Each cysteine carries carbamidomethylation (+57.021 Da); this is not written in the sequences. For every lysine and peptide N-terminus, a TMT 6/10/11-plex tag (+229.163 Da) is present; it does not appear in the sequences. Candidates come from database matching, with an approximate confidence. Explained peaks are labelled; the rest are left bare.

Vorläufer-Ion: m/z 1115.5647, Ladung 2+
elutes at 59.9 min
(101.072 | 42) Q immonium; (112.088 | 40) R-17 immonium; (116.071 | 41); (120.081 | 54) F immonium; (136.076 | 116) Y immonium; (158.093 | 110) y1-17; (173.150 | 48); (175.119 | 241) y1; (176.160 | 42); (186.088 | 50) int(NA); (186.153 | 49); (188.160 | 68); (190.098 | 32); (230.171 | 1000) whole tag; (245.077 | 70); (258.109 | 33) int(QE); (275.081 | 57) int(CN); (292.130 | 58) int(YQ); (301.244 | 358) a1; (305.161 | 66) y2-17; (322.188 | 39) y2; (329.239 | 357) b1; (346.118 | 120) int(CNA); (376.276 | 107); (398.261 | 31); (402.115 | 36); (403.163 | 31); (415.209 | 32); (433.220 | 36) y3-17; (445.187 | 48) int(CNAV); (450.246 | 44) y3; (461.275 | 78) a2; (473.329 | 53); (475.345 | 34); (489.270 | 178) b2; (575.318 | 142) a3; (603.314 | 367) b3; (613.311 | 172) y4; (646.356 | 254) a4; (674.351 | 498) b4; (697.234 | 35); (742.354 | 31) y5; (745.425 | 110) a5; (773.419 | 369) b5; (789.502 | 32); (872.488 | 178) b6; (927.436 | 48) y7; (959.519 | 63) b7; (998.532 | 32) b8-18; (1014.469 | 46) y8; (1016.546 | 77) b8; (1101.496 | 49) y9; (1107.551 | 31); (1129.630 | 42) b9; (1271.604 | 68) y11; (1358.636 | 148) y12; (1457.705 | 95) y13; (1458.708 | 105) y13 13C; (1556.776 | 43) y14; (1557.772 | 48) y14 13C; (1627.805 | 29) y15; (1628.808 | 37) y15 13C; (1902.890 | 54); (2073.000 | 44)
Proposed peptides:
#1 VCNAVVSGLSSGQEYQFR (confident)
Mods: only the fixed ones
Molecular formula: C93[13C]4H153N26[15N]O31S
Precursor error: +4.4 ppm
Matched intensity: 88%
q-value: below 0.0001

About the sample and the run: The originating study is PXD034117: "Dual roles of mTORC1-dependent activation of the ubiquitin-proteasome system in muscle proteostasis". Sample source (organism): Mus musculus. Sample details: material: skeletal muscle. The proteins were cleaved with trypsin. The peptides were measured on Q Exactive HF.